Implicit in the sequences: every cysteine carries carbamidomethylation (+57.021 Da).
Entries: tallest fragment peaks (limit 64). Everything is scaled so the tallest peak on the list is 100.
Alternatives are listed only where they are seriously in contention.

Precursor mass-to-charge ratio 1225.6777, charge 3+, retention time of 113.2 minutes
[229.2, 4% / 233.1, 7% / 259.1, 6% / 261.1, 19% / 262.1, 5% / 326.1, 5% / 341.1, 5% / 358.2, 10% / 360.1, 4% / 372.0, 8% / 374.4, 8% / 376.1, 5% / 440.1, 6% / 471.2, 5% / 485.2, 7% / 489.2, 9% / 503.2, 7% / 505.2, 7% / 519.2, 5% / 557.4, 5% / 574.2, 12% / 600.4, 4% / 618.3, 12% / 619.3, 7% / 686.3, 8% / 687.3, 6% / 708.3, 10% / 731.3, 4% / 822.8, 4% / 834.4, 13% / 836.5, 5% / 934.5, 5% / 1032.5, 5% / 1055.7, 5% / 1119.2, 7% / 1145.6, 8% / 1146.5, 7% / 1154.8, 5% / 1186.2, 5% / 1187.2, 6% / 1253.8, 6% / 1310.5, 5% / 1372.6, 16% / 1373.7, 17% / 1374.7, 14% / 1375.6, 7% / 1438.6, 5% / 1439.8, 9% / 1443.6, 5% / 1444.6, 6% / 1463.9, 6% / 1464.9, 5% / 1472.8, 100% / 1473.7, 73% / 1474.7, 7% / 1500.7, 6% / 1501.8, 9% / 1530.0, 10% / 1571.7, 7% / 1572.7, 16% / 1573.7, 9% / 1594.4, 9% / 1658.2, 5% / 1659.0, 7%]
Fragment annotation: 233.1 (a2+), 261.1 (y2+ or b2+), 360.1 (b3+), 471.2 (b4-H2O+), 485.2 (y4-H2O+), 489.2 (b4+), 503.2 (y4+), 574.2 (y5+), 618.3 (b5+), 731.3 (b6+), 834.4 (y7+), 1032.5 (y9+), 1119.2 (y21++), 1253.8 (y23++), 1372.6 (y13+), 1373.7 (y13+ M+1), 1438.6 (b12+), 1463.9 (y27-H2O++), 1472.8 (y27++), 1572.7 (y15+), 1573.7 (y15+ M+1), 1594.4 (y29++)
Call: LFVEEIPVEIIRPPQ[Deamidated]DILEAPGADVVFLAELNK
How sure: 50%
Next best: LFVEEIPVEIIRPPQDILEAPGADVVFLAELNK selected as M+1 (25%)
The 1 Da shift has two readings: isotope or deamidation.
Measured neutral mass: 3674.011 Da

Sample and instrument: Source organism: Homo sapiens. The sample: material: skeletal muscle biopsy; clinical group: healthy (no neuromuscular disorder); extract: whole tissue protein lysate, tryptic digest. The digesting enzyme was trypsin. The instrument was Orbitrap Fusion Lumos, and the fragmentation method was HCD. Fragment m/z values are accurate only to about 0.5.